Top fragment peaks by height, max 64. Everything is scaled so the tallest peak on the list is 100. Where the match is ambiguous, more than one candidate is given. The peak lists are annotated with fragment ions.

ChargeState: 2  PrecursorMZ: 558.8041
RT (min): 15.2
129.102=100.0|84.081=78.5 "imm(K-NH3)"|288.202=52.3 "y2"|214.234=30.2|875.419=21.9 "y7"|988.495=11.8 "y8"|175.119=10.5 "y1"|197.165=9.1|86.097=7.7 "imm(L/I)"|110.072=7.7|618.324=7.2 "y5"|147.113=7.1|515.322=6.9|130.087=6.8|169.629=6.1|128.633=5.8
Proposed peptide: KIQEQSDLR 0.99
Elemental formula: C46H81N15O17; Intensity explained: 51%; Backbone bonds with an ion: 5 of 8; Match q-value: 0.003; Source protein: EIF3j (DPMN_113577, A0A9D4QR47); Residues: 106-114; Organism: Dreissena polymorpha; Neutral mass: 1115.594 Da

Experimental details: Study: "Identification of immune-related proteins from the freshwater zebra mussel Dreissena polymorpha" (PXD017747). Sample origin: Dreissena polymorpha. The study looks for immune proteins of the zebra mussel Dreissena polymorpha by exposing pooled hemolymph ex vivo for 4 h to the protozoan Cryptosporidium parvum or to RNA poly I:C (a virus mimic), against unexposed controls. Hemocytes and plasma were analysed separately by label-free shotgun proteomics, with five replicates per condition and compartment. Digested with trypsin. The peptides were measured on Q Exactive HF.